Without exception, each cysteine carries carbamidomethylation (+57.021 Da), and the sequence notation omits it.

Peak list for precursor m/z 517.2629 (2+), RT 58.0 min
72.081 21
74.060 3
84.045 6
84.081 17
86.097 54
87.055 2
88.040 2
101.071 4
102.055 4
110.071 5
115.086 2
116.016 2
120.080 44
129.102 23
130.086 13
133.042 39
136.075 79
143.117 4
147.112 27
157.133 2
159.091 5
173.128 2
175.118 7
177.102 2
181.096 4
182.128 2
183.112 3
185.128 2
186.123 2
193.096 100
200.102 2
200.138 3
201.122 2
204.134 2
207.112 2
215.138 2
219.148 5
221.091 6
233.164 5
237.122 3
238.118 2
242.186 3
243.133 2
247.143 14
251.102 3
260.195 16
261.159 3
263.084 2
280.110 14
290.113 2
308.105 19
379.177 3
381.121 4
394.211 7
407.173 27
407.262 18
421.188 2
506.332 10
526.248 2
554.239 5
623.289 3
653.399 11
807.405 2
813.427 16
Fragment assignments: y1 147.112 | y2 260.195 | y3 407.262 | y4 506.332 | y5 653.399 | y6 813.427 | b2 221.091 | b3 381.121 | y1-18 129.102 | y1-17 130.086 | y2-18 242.186 | a2 193.096 | FV-28 internal 219.148 | FL-28 internal 233.164 | FV internal 247.143 | FL internal 261.159 | CF-28 internal 280.110 | CF internal 308.105 | FVF internal 394.211 | CFV internal 407.173 | CFVF internal 554.239 | Imm-V 72.081 | Imm-K-17 84.081 | Imm-L/I 86.097 | Imm-F 120.080 | Imm-C(cam) 133.042 | Imm-Y 136.075
ID: GYCFVFLK - almost certain, 99%
Modified residues: only the fixed ones
Elemental formula: C51H72N10O11S
Calculated mass: 1032.5103 Da
Intensity explained: 85%
Backbone bonds with an ion: 6 of 7
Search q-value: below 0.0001
Organism: Phaeodactylum tricornutum
Measured neutral mass: 1032.511 Da

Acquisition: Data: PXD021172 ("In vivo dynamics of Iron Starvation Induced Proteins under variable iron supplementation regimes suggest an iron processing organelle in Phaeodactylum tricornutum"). Taxon: Phaeodactylum tricornutum. Experimental condition: material: cells. Digestion enzyme: trypsin. The mass spectrometer was Q Exactive Plus.